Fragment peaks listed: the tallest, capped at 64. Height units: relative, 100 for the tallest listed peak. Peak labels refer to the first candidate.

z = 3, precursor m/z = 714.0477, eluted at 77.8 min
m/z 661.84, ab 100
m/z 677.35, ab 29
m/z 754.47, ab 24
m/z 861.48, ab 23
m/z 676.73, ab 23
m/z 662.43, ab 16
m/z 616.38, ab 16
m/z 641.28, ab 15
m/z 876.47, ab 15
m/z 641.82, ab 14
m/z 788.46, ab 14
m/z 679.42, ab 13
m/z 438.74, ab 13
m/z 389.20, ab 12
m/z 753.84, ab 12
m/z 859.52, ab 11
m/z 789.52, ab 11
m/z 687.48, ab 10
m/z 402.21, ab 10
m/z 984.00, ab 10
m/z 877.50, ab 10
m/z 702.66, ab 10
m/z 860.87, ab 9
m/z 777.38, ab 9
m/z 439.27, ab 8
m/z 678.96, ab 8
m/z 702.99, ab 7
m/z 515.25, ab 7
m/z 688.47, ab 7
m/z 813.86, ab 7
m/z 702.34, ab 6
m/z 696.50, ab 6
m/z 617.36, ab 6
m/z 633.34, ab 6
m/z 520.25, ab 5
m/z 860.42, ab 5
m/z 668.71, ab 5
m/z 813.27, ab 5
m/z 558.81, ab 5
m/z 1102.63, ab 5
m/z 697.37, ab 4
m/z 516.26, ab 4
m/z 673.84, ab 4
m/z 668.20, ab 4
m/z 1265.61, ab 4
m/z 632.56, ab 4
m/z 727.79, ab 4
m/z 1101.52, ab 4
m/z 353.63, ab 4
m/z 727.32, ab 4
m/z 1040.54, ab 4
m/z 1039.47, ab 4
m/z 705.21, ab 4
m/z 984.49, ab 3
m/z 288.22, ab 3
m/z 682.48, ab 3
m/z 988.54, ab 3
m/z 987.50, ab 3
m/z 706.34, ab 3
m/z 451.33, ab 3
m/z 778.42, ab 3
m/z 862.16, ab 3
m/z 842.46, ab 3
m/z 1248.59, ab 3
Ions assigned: y2 (288.22) | b5^2 (389.20) | y3 (402.21) | b6^2 (438.74) | y4 (515.25) | y5 (616.38) | y5 M+1 (617.36) | b9^2 (641.28) | b10^2 (676.73) | y12^2 (682.48) | y6 (687.48) | b11^2 (727.32) | b12-18^2 (753.84) | b5 (777.38) | b5 M+1 (778.42) | y7 (788.46) | y8-17 (842.46) | y8 (859.52) | y8 M+1 (860.42) | b14-18^2 (860.87) | b6 (876.47) | b6 M+1 (877.50) | b16^2 (984.00) | y9 (987.50) | b7 (1039.47) | y10 (1101.52)
Proposed peptides:
#1 (tmtpro)-SDAQAVYNQATATLNLR [secure]
Monoisotopic mass: 2139.1245 Da | Mass error: -1.5 ppm | Explained intensity: 38% | Observed mass: 2139.121 Da | Order taken from the database: S1-A5

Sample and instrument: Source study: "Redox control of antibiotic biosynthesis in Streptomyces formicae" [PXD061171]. The origin of the sample is Streptomyces formicae. Experimental condition: material: whole-cell biomass; medium: SFM agar; time: 5 days growth. Enzyme: trypsin. Mass spectrometer Orbitrap Eclipse, fragmentation CID. Expect fragment mass errors of up to 0.5 m/z.